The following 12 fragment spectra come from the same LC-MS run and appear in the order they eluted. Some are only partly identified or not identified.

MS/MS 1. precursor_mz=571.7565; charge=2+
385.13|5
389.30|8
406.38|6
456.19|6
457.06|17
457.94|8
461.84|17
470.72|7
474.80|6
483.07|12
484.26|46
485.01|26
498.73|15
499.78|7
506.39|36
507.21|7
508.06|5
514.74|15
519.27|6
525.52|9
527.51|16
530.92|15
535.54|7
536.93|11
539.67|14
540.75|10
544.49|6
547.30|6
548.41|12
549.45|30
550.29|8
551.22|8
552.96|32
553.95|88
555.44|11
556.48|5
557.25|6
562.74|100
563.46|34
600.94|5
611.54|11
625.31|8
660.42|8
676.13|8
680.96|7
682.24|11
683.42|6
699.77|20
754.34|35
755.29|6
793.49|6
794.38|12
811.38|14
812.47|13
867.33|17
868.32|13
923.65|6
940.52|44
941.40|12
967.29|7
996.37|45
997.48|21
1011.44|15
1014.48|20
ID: MAEEAAELEK and a sodium ion in place of a proton (+21.982 Da), position not fixed by the fragments, 90%
Taxon: Trypanosoma brucei
Fragment matches: y3 (389.30), y8^2 (470.72), b4 (483.07), y9^2 (506.39), p-H2O^2 (562.74), b6 (625.31), y6 (660.42), b7 (754.34), b7 M+1 (755.29), y7-H2O (793.49), y7-NH3 (794.38), y7 (811.38), b8 (867.33), y8 (940.52), y8 M+1 (941.40), b9 (996.37), b9 M+1 (997.48), y9 (1011.44)

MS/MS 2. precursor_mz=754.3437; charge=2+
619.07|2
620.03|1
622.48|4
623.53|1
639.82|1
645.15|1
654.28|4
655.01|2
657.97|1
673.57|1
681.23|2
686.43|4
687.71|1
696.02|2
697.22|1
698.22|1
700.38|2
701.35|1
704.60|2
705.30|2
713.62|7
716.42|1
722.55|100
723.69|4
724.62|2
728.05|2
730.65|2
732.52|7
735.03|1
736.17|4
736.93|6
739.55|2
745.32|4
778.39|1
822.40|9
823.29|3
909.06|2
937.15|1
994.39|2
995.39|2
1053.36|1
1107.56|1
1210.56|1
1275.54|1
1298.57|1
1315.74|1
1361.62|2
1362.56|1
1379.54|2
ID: VTAELGGGDSM[Oxidation]FASK with a sodium ion in place of a proton (+21.982 Da) (unlocalised), 40%
Fragment matches: y13^2 (654.28), y6 (686.43), p-H2O^2 (745.32), b9 (822.40), y10 (994.39), y10 M+1 (995.39)

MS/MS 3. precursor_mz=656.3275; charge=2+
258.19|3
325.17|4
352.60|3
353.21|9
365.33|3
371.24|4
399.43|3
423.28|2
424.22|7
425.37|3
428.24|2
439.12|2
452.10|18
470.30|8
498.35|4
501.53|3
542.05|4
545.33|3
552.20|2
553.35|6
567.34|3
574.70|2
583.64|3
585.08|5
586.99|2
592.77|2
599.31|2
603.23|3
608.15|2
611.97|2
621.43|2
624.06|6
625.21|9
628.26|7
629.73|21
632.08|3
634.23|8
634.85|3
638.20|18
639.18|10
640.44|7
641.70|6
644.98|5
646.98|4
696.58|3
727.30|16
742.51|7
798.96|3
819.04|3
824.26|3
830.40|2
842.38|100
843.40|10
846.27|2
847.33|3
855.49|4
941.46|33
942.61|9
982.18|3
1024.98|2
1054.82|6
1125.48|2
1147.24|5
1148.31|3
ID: not identified

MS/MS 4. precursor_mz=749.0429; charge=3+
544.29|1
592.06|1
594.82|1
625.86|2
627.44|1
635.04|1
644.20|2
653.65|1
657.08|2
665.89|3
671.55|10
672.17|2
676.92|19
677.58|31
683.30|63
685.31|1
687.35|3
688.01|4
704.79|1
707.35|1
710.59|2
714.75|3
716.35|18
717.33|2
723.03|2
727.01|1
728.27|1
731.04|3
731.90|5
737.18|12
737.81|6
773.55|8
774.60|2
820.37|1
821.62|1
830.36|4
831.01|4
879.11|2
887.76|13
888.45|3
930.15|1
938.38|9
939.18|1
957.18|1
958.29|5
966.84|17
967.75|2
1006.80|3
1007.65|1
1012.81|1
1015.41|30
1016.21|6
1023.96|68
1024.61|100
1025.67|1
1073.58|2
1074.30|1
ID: VVNGTNN[Deamidated]GDSVTLEVEQAGGKR, 30%; alternatively VVNGTNNGDSVTLEVEQ[Deamidated]AGGKR, 15%; alternatively VVNGTN[Deamidated]NGDSVTLEVEQAGGKR, 10%
Fragment matches under the best match: y20^3 or b7-NH3 (683.30), y13^2 (687.35), y21^3 (716.35), y15^2 (773.55), y16^2 (831.01), y17^2 (887.76), y18^2 (938.38), y19^2 (966.84), y20-H2O^2 or y20-NH3^2 (1015.41), y20^2 (1023.96), y21^2 (1073.58)

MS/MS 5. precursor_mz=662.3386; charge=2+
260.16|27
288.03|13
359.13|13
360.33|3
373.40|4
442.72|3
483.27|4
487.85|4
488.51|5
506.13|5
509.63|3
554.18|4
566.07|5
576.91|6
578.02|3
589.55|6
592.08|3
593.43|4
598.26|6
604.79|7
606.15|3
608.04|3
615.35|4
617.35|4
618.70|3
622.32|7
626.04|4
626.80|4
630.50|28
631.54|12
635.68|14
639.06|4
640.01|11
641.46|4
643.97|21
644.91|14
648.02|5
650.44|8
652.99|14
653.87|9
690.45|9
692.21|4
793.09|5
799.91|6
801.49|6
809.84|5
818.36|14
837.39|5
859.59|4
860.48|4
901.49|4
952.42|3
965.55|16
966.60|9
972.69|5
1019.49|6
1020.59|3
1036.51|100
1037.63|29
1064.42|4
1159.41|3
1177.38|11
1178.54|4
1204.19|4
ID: C[Propionamide]IAM[Oxidation]QTTDLLK, 75%
Fragment matches: y2 or a2 (260.16), b2 (288.03), b3 (359.13), b3 M+1 (360.33), y3 (373.40), y8^2 (483.27), b4 (506.13), b5-NH3 (617.35), y6 (690.45), y7-NH3 (801.49), y7 or b7-H2O (818.36), y8 (965.55), y8 M+1 (966.60), y9-NH3 (1019.49), y9-NH3 M+1 (1020.59), y9 (1036.51), y9 M+1 (1037.63), b9 (1064.42), b10-H2O (1159.41), b10 (1177.38), b10 M+1 (1178.54)

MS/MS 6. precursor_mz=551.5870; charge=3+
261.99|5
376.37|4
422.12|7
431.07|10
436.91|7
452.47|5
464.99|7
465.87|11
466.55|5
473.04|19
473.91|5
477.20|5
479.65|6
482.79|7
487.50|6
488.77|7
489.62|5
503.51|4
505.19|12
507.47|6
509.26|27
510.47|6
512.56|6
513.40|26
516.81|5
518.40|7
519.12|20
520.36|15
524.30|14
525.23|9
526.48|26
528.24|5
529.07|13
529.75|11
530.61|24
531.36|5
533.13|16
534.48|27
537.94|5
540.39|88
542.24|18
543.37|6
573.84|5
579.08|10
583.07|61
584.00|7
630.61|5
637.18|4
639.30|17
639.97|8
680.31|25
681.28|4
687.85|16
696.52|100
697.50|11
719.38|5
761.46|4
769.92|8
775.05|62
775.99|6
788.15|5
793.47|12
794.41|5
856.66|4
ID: NM[Oxidation]NLFSHITE[Methyl]C[Carbamidomethyl]EK, 45%; alternatively NM[Oxidation]NLFSHITEC[Carbamidomethyl]E[Methyl]K, 45%
Taxon: Trypanosoma brucei
Fragment matches under the best match: b2 (261.99), b7^2 (431.07), y7^2 (465.87), y8^2 (509.26), b9^2 (537.94), y4 (579.08), y9^2 (583.07), y10^2 (639.30), y5 (680.31), y5 M+1 (681.28), y11^2 (696.52), y12^2 (769.92), y6 (793.47), y6 M+1 (794.41)

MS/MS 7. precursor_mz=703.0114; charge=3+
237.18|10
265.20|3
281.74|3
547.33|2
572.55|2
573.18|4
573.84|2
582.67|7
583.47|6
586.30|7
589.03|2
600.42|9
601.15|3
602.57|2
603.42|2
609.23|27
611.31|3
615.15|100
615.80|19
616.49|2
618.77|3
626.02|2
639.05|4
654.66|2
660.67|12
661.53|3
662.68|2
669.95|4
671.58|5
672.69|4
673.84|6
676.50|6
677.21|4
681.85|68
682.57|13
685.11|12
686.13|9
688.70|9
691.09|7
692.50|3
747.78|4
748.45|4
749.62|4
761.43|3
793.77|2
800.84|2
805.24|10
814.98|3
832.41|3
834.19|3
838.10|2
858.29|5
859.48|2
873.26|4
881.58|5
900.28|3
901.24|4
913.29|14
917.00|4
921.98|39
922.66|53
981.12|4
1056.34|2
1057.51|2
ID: unassigned

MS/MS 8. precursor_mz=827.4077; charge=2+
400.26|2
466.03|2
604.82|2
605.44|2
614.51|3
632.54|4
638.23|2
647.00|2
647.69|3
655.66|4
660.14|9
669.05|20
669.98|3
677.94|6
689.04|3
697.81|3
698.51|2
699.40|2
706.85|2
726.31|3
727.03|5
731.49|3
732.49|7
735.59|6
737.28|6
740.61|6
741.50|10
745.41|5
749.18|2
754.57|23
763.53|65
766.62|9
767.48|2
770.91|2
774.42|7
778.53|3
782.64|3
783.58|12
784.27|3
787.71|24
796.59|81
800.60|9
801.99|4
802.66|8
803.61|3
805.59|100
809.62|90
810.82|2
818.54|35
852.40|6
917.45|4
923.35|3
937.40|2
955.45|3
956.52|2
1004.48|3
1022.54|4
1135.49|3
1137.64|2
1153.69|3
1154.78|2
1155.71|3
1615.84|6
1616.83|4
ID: LADQAAEDAVLTTGIK, carrying a calcium ion in place of two protons (+37.947 Da) at an undetermined site, 90%
Taxon: Trypanosoma brucei
Fragment matches: y6 (632.54), y13-H2O^2 (669.05), y13^2 (677.94), y7 (731.49), y14^2 (735.59), b7 (737.28), y8 (802.66), y8 M+1 (803.61), p-H2O^2 (818.54), b8 (852.40), y9 (917.45), b9 (923.35), b10-H2O (1004.48), b10 (1022.54), b11 (1135.49), y11-H2O (1137.64), y11 (1155.71)

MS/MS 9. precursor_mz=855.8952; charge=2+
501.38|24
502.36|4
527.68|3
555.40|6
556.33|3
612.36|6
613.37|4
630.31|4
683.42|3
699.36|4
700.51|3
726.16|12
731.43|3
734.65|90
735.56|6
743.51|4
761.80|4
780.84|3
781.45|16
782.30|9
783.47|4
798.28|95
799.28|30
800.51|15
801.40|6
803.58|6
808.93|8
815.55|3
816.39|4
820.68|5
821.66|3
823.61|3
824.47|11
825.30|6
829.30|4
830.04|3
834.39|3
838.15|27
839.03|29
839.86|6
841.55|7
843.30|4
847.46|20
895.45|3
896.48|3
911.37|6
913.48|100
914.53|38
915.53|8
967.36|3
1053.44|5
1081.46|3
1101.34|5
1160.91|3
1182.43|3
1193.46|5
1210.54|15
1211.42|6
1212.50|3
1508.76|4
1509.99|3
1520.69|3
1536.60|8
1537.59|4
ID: NEAAFQDIGIEYYR, carrying a sodium ion in place of a proton (+21.982 Da) at an undetermined site, 90%
Taxon: Trypanosoma brucei
Fragment matches: y3 (501.38), y3 M+1 (502.36), b5 (555.40), y4-H2O (612.36), y4 (630.31), b6 (683.42), y5-NH3 (726.16), y5 (743.51), b7-NH3 (781.45), b7-NH3 M+1 (782.30), b7 (798.28), b7 M+1 (799.28), y7-H2O (895.45), b8 (911.37), y7 (913.48), y7 M+1 (914.53), b10 (1081.46), b11-NH3 (1193.46), b11 (1210.54), b11 M+1 (1211.42), b13 (1536.60), b13 M+1 (1537.59)

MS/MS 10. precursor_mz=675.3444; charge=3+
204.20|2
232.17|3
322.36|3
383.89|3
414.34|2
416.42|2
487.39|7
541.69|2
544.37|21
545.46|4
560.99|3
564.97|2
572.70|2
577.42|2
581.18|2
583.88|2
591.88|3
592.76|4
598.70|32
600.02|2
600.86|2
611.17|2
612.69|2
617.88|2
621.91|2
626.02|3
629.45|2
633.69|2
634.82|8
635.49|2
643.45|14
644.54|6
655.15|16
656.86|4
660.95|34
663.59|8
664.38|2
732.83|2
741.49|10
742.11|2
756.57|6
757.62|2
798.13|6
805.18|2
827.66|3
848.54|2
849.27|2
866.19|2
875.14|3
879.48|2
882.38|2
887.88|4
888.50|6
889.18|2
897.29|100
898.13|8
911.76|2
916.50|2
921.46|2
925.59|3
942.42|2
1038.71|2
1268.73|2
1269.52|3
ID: C[Carbamidomethyl]APTLDSDVTDALVGALKR with a sodium ion in place of a proton (+21.982 Da) (unlocalised), 90%
Taxon: Trypanosoma brucei
Fragment matches: b2 (232.17), y6^2 (322.36), y3 (416.42), y4 (487.39), b10^2 (541.69), y5 (544.37), y5 M+1 (545.46), y17^3 (598.70), b12^2 (634.82), y6 (643.45), y6 M+1 (644.54), y14^2 (741.49), y7 (756.57), y7 M+1 (757.62), y15^2 (798.13), y8 (827.66), y16^2 (848.54), b8 (882.38), y17^2 (897.29)

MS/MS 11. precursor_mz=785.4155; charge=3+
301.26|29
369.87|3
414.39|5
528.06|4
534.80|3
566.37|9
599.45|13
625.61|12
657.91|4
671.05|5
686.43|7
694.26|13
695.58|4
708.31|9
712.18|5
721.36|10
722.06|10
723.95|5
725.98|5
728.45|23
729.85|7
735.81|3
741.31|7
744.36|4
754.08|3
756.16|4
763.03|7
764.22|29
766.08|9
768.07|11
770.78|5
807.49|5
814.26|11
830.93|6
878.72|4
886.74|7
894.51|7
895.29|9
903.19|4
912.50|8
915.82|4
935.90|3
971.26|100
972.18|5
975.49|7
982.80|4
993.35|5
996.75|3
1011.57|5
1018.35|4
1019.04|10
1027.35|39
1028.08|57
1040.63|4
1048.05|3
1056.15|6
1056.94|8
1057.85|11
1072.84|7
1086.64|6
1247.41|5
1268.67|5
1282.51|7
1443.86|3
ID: LQQPVQLSC[Propionamide]TLC[Carbamidomethyl]LAENAIGPK, 70%
Fragment matches: y3 (301.26), y4 (414.39), b5 (566.37), y6 (599.45), b12^2 or y13-H2O^2 (722.06), y7 (728.45), b7 (807.49), b14^2 (814.26), y15^2 (830.93), b15^2 (878.72), y16^2 (895.29), y9 (912.50), b17^2 (971.26), b18^2 (1027.35), a9 (1040.63), b19^2 (1056.15), y12-H2O (1268.67)

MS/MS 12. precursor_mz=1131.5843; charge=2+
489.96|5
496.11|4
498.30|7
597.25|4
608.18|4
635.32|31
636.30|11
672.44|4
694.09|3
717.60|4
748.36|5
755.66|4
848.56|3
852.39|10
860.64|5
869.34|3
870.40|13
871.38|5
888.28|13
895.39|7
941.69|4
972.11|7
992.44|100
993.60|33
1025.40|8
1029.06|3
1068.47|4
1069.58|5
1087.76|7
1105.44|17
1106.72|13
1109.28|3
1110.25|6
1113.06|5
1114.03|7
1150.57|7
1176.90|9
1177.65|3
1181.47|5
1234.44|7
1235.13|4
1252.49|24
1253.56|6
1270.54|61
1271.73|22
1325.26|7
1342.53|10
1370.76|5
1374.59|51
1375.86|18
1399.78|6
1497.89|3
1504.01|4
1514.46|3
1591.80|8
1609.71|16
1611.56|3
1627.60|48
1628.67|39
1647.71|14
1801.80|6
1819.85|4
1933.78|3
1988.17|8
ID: N[Deamidated]TIIATGSEPTALPFLPFDEK, 90%
Error: +3.2 ppm
Taxon: Trypanosoma brucei
Fragment matches: b5-H2O (496.11), b6-H2O (597.25), y5 (635.32), y5 M+1 (636.30), y6 (748.36), b9-H2O (870.40), b9 (888.28), y7 (895.39), y8 (992.44), y8 M+1 (993.60), b11-H2O (1068.47), y9 (1105.44), b13-H2O (1252.49), b13 (1270.54), b13 M+1 (1271.73), y12 (1374.59), b16-H2O (1609.71), b16 (1627.60), b16 M+1 (1628.67), y15 (1647.71), y17-H2O (1801.80), y17 (1819.85)

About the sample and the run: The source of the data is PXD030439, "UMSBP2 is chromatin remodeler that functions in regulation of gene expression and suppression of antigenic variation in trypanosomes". Derived from Trypanosoma brucei. Cell lysate passed over TbUMSBP2 affinity column; high-salt eluates separated by SDS-PAGE, bands excised and trypsin-digested; peptides analysed by LC-MS/MS on LTQ Orbitrap. Experimental condition: material: cell lysate; treatment: affinity pull-down with TbUMSBP2 bait; extract: high-salt eluate, SDS-PAGE gel band, tryptic digest. The protease here was trypsin. The fragmentation method was CID, and the measurements were made on LTQ Orbitrap. Fragment tolerance: 0.5 m/z.